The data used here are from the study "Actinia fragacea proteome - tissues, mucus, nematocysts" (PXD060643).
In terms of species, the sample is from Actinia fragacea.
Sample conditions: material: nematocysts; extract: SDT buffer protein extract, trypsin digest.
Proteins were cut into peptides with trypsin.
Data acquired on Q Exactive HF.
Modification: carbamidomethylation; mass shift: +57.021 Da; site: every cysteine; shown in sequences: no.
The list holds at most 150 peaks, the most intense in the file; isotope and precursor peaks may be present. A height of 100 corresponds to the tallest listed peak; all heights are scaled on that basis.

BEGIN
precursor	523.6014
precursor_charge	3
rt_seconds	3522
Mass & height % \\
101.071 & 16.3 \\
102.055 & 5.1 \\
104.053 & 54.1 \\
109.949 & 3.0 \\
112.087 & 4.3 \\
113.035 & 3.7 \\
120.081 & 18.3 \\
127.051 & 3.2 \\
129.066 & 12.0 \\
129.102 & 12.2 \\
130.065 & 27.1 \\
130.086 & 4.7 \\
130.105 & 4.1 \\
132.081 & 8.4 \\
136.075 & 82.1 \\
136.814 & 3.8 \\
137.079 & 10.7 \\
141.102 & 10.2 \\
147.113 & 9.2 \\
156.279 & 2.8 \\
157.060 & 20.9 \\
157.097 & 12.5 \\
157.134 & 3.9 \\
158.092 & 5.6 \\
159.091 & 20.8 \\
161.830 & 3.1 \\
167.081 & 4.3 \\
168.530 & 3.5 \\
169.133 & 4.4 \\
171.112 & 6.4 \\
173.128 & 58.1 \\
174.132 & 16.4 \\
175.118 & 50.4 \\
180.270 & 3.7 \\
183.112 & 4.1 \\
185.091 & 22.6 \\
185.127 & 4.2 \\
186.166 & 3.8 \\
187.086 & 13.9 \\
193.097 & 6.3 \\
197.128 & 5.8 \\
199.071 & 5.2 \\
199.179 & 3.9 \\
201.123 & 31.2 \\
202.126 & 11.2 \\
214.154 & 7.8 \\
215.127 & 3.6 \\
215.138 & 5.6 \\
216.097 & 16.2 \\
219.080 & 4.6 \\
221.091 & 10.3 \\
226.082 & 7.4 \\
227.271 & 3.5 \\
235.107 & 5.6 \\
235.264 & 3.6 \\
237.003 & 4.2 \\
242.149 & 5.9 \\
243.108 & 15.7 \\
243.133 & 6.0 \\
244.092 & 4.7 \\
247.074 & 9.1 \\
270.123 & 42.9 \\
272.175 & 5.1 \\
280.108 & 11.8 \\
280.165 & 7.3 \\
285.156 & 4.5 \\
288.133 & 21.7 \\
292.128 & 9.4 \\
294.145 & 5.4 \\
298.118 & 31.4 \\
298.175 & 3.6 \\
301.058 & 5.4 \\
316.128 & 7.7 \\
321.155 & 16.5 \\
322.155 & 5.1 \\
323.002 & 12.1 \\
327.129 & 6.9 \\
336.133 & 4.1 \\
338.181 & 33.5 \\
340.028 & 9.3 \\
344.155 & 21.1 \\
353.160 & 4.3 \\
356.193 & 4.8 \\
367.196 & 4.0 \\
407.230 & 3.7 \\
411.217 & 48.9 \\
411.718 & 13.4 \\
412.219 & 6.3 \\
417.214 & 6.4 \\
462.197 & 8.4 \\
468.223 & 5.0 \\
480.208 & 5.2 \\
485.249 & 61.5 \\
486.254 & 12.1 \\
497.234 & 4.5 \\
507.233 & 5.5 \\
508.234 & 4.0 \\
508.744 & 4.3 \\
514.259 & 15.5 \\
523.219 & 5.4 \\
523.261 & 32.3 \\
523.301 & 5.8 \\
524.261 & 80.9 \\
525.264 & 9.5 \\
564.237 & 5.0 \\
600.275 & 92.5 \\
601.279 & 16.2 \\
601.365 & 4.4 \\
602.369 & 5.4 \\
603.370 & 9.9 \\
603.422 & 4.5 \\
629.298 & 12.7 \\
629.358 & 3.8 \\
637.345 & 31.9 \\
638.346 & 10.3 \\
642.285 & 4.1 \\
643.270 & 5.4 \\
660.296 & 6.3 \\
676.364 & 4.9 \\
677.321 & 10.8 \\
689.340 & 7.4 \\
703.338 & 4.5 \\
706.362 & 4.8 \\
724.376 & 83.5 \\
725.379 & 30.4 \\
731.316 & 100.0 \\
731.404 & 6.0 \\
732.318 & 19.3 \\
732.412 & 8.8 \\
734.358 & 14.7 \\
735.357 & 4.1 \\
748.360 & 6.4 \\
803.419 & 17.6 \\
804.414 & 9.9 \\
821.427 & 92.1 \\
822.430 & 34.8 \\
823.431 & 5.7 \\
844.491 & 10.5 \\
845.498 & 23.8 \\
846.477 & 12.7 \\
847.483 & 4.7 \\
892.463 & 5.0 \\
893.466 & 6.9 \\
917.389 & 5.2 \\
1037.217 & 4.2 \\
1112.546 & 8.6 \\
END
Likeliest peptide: TNQIGYAPSIWYR
Conf.: 99%
Protein: Uncharacterized protein LOC116307667 (LOC116307667, A0A6P8J2L5)
Location: 115-127
Measured neutral mass: 1567.782 Da
Peak annotations:
  175.118 y1
  338.181 y2
  637.345 y4
  724.376 y5
  821.427 y6
  411.217 y6²⁺
  892.463 y7
  1112.546 y9
  216.097 b2
  344.155 b3
  514.259 b5
  677.321 b6
  748.360 b7
  158.092 y1-NH3
  321.155 y2-NH3
  507.233 y3-NH3
  706.362 y5-H2O
  803.419 y6-H2O
  199.071 b2-NH3
  327.129 b3-NH3
  497.234 b5-NH3
  660.296 b6-NH3
  280.165 internal PSI-H2O
  292.128 internal GYA
  298.175 internal PSI
  356.193 internal NQI
  101.071 imm. Q
  112.087 imm. R-NH3
  136.075 imm. Y
  159.091 imm. W
  137.079 imm. Y 13C
  322.155 y2-NH3 13C
  411.718 y6²⁺ 13C
  412.219 y6²⁺ 13C2
  638.346 y4 13C
  725.379 y5 13C
  822.430 y6 13C
  823.431 y6 13C2